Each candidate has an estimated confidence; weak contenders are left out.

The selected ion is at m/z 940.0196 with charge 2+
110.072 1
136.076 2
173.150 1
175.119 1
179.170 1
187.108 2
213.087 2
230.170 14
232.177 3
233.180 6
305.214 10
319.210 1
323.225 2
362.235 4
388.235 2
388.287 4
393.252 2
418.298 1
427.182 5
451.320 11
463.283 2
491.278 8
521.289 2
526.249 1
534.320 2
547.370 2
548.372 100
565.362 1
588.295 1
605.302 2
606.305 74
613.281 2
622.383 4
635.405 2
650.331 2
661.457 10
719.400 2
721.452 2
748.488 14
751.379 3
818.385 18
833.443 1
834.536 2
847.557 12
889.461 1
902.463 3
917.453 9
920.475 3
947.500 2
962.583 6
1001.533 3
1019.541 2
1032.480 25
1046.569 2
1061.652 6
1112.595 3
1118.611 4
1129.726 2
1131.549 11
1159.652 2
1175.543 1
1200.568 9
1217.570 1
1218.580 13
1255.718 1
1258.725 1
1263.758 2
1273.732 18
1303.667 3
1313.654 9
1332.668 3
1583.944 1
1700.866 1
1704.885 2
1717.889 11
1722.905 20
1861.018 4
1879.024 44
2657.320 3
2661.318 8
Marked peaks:
y1 451.320
y2 548.372
y3 661.457
y4 748.488
y5 847.557
y6 962.583
y7 1061.652
y9 1273.732
b1 362.235
b2 491.278
b3 606.305
b5 818.385
b6 917.453
b7 1032.480
b8 1131.549
b9 1218.580
y8-NH3 1159.652
y9-H2O 1255.718
b3-H2O 588.295
b9-H2O 1200.568
b10-H2O 1313.654
a2 463.283
a6 889.461
prec 1879.024
int. VS 187.108
int. DP 213.087
int. DPDV 427.182
int. PDVDV 526.249
int. PDVDVS 613.281
cleaved tag 305.214
Ranking:
#1 (+304.21)-GEDPDVDVSLPK(+304.21) (99%)
Modifications: a TMTpro tag on the N-terminus and a TMTpro tag on K12
Molecular formula: C70[13C]14H137N15[15N]4O28
Theoretical neutral mass: 1878.0232 Da
Intensity explained: 73%
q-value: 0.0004
Protein match: LOW QUALITY PROTEIN: neuroblast differentiation-associated protein AHNAK-like (LOC103063636, A0A9F5N5L0)
Residues: 760-771
Species: Python bivittatus
Measured neutral mass: 1878.025 Da

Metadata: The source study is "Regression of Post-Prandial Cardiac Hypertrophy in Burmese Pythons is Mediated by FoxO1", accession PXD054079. The sample was taken from Python bivittatus. The sample: material: heart ventricle tissue; mixed: pooled feeding timepoints (TMT multiplex). The protease here was trypsin. Acquisition instrument: Q Exactive HF-X. Fragments with a clear isotope pattern were recalculated as singly charged ions.